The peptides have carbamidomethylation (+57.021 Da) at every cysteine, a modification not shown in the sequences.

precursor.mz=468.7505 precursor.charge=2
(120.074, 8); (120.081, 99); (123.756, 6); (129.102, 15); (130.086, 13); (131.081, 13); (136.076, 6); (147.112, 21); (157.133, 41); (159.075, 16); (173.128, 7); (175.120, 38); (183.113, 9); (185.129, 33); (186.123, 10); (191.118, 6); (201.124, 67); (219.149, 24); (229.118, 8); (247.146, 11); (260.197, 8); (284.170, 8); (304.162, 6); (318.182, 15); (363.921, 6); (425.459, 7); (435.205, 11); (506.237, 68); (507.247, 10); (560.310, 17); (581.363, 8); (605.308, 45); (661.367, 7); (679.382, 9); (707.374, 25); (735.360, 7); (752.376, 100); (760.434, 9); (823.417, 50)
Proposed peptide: IAFVAMER (prob. 0.99)
PTMs: none; Elemental formula: C42H69N11O11S; Calculated monoisotopic mass: 935.4899 Da; Precursor mass error: -3.7 ppm; Explained intensity: 63%; Measured neutral mass: 935.486 Da; Residues whose order the peaks leave open: none
Marked peaks: 120.081 (immonium F); 157.133 (a2+); 175.120 (y1+); 185.129 (b2+); 219.149 (internal FV-CO); 247.146 (internal FV); 304.162 (y2+); 318.182 (internal AFV); 435.205 (y3+); 506.237 (y4+); 605.308 (y5+); 735.360 (y6-NH3+); 752.376 (y6+); 823.417 (y7+)

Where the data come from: Protein digestion was performed with trypsin. Recorded with HCD fragmentation (instrument: Q Exactive HF).